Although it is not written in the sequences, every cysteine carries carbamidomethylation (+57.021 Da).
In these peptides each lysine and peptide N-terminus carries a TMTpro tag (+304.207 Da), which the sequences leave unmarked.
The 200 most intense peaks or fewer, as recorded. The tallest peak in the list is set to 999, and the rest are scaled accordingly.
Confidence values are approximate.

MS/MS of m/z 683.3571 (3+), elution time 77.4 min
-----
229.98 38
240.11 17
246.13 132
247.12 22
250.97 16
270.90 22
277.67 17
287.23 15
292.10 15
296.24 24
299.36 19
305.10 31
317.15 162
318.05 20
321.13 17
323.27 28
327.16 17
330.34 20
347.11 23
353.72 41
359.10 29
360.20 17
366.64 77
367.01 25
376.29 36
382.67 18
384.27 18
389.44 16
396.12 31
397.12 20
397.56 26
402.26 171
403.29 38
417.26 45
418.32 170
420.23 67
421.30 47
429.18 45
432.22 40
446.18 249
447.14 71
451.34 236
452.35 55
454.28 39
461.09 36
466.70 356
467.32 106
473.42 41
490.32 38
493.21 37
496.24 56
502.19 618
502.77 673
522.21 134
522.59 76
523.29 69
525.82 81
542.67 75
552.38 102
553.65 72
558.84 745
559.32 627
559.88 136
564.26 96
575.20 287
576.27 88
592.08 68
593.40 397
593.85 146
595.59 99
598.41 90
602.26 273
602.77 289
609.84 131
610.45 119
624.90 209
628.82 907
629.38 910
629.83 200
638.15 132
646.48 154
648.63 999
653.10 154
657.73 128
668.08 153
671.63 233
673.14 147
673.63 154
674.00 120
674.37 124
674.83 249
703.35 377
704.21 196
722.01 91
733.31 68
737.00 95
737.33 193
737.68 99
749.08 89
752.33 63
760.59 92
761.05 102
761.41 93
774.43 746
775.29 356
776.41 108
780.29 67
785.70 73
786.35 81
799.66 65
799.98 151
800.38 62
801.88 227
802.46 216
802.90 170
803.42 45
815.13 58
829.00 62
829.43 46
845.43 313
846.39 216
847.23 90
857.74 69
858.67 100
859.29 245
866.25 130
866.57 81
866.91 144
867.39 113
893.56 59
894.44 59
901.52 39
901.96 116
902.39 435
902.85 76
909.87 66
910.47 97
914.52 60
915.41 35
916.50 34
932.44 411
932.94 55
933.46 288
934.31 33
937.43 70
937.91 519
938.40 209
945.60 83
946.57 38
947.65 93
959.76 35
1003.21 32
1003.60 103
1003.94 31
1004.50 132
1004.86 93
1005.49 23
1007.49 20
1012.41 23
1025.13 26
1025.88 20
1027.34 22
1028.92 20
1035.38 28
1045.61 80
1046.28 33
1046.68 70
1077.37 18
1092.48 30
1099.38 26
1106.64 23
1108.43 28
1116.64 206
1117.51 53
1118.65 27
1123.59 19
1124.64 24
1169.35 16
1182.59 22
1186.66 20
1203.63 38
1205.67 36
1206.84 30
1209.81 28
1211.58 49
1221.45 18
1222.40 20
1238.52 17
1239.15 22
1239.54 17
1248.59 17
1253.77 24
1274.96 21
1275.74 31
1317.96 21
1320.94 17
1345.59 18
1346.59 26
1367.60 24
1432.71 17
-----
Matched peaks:
ion	m/z
b_11-H2O 2+	628.82
y_7	774.43
y_11 2+ or b_9 2+	558.84
b_17 2+	937.91
b_16 2+	902.39
y_9	932.44
b_10-H2O 2+	593.40
y_6	703.35
y_7 13C	775.29
y_9 2+	466.70
y_8	845.43
y_5	575.20
b_10 2+	602.26
y_4	446.18
b_14 2+	801.88
y_8 13C	846.39
b_9 or y_11	1116.64
y_6 13C	704.21
b_13 2+	737.33
y_3	317.15
b_12 2+	673.63
b_15 2+	866.91
b_11 2+	638.15
y_2	246.13
b_8	1003.60
y_5 13C	576.27
y_10	1045.61
y_4 13C	447.14
y_4-NH3	429.18
b_10	1203.63
a_1	376.29
Peptide matches:
#1 VGAEAAEALSAAQEEAAR [confident, 99%]
Monoisotopic mass: 2047.0507 Da
Precursor mass error: -0.6 ppm
Explained intensity: 36%
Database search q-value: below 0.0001
Source protein: Putative M protein (KY5_5515c, A0A291QGF4)
Organism: Streptomyces formicae
Neutral mass: 2047.049 Da

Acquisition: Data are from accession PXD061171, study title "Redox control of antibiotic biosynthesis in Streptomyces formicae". The specimen is from Streptomyces formicae. Sample details: material: whole-cell biomass; medium: SFM agar; time: 5 days growth. Digestion protease: trypsin. These are CID spectra acquired on Orbitrap Eclipse. MS2 resolution: low (0.5 m/z tolerance).